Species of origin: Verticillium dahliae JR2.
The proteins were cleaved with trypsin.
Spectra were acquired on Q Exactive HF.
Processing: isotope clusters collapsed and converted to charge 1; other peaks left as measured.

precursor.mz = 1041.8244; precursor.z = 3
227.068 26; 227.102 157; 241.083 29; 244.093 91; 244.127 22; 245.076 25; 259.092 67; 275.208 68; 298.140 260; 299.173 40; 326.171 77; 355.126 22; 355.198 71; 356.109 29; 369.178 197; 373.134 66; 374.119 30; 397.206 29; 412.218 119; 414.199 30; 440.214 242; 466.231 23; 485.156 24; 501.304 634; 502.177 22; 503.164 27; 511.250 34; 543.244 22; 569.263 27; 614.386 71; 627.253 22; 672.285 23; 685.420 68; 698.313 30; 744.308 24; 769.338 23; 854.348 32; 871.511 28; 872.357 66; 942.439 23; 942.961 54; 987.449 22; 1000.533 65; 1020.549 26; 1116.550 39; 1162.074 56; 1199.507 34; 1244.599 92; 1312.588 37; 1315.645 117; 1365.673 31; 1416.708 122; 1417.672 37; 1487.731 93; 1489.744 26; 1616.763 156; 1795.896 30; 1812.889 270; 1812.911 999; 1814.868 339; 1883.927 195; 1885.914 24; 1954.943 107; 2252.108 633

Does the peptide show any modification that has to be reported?
Nope.

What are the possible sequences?
GLQDEEEAPEAAAPVEATAEDEWALPEKK
Confidence: 99%

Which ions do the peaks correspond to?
[(227.068, "int(DE-18)"), (227.102, "int(PE)"), (241.083, "int(EE-18)"), (244.093, "int(QD)"), (244.127, "int(ATA)"), (245.076, "int(DE)"), (259.092, "int(EE)"), (275.208, "y2"), (298.140, "int(EAP)"), (299.173, "b3"), (326.171, "int(PVE)"), (355.126, "int(QDE-18)"), (355.198, "int(PEK)"), (356.109, "int(DEE-18)"), (369.178, "int(APEA)"), (373.134, "int(QDE)"), (374.119, "int(DEE)"), (397.206, "int(APVE)"), (414.199, "b4"), (440.214, "int(PEAAA)"), (501.304, "y4"), (502.177, "int(QDEE)"), (503.164, "int(DEEE)"), (543.244, "b5"), (614.386, "y5"), (672.285, "b6"), (685.420, "y6"), (854.348, "b8-18"), (871.511, "y7"), (872.357, "b8"), (942.439, "y26(3+)"), (1000.533, "y8"), (1162.074, "y22(2+)"), (1244.599, "y10"), (1315.645, "y11"), (1416.708, "y12"), (1487.731, "y13"), (1616.763, "y14"), (1795.896, "y16-17"), (1812.911, "y16"), (1883.927, "y17"), (1954.943, "y18"), (2252.108, "y21")]